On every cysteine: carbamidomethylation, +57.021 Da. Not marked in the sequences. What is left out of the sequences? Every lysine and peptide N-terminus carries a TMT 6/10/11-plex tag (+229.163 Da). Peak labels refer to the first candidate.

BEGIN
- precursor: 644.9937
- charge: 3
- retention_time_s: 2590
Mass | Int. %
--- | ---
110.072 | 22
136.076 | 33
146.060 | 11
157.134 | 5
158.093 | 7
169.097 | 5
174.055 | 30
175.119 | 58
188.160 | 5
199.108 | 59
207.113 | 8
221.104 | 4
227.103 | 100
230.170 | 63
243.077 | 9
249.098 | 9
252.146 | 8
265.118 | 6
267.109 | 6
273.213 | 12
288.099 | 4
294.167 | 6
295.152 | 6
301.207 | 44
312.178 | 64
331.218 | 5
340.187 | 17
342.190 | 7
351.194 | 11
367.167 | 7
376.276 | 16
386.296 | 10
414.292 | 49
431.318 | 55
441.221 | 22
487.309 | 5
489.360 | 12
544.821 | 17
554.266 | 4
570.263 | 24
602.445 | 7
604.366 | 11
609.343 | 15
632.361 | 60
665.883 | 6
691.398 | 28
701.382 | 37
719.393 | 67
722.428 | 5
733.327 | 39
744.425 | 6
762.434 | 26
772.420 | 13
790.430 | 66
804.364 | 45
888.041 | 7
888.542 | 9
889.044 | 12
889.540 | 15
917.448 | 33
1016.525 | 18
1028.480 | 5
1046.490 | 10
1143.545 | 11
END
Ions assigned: 175.119 is y(1) +R | 312.178 is y(2) +H | 441.221 is y(3) +E | 570.263 is y(4) +E | 733.327 is y(5) +Y | 367.167 is y(5)++ | 804.364 is y(6) +A | 917.448 is y(7) +L | 1046.490 is y(8) +E | 1143.545 is y(9) +P | 301.207 is b(1) +A | 414.292 is b(2) +I | 632.361 is b(3) +W(diox) | 719.393 is b(4) +S | 790.430 is b(5) +A | 1016.525 is b(7) +PE | 158.093 is y(1)-NH3 | 294.167 is y(2)-H2O | 295.152 is y(2)-NH3 | 1028.480 is y(8)-H2O | 701.382 is b(4)-H2O | 772.420 is b(5)-H2O | 273.213 is a(1) | 386.296 is a(2) | 604.366 is a(3) | 691.398 is a(4) | 762.434 is a(5) | 169.097 is AP internal | 199.108 is PE-CO internal | 227.103 is PE internal | 249.098 is EH-H2O internal | 267.109 is EH internal | 340.187 is PEL internal | 110.072 is Imm-H | 136.076 is Imm-Y | 230.170 is whole tag
ID: AIW(diox)SAPELAYEEHR 90%
Modifications: dioxidation on W3 | Molecular formula: C84[13C]4H130N21[15N]O27 | Error: +0.6 ppm | Share of listed intensity explained: 78% | Bond coverage: 13 of 13 | Organism: Mus musculus | Precursor neutral mass: 1931.959 Da | Order taken from the database: none

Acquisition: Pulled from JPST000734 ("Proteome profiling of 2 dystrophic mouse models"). The sample under study is from Mus musculus. The sample: strain: C57BL/6 background; material: tibialis anterior muscle; health: mixed: healthy and Duchenne muscular dystrophy models; time: 16 weeks of age; multiplexed genotypes: wild type, mdx, mdx52 (3 mice each); fraction: IEF fraction 66. Protein cleavage by trypsin. MS/MS on Q Exactive, fragmentation by HCD.